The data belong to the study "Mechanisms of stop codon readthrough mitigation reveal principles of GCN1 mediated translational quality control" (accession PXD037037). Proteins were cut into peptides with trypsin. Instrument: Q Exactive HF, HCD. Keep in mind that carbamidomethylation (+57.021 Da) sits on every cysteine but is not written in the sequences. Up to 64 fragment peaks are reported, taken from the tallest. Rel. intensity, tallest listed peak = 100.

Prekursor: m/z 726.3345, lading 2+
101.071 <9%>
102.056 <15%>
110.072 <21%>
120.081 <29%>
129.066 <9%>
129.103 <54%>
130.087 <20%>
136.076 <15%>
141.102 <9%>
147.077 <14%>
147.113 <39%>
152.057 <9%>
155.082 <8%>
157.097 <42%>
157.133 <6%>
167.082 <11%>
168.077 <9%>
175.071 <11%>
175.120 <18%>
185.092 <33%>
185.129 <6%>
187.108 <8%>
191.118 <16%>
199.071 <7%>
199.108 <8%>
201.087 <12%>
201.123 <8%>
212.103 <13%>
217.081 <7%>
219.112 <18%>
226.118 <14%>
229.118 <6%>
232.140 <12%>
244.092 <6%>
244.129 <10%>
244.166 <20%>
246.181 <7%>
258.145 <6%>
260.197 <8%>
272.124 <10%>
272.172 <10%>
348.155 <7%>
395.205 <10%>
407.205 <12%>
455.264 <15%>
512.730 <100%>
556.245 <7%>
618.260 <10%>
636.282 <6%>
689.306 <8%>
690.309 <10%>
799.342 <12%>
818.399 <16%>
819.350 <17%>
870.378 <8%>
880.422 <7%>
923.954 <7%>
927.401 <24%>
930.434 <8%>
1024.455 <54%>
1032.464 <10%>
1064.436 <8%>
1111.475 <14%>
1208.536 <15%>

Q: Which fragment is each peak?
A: y1 (175.120) | y3 (407.205) | y5 (636.282) | y6 (799.342) | y7 (870.378) | y8 (927.401) | y9 (1024.455) | y9^2+ (512.730) | y10 (1111.475) | y10^2+ (556.245) | y11 (1208.536) | b2 (157.097) | b3 (244.129) | b10 (930.434) | y5-H2O (618.260) | y13-NH3^2+ (689.306) | b3-H2O (226.118) | a2 (129.103) | internal GA-CO (101.071) | internal GA (129.066) | internal PG (155.082) | internal SP-H2O (167.082) | internal SP (185.092) | internal VS (187.108) | internal DT-H2O (199.071) | internal DT (217.081) | internal SPS (272.124) | imm(Y) (136.076)

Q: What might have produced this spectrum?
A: GVSPSPGAYNDTMR [0.99]

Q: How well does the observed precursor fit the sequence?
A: Referenced to the computed m/z of 726.3328, the error is +2.3 ppm.

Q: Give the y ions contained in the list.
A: y1, y3, y5, y6, y7, y8, y9, y10 and y11.

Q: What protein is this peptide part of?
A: Protein unc-112 (unc-112, Q18685, Caenorhabditis elegans), residues 222 to 235.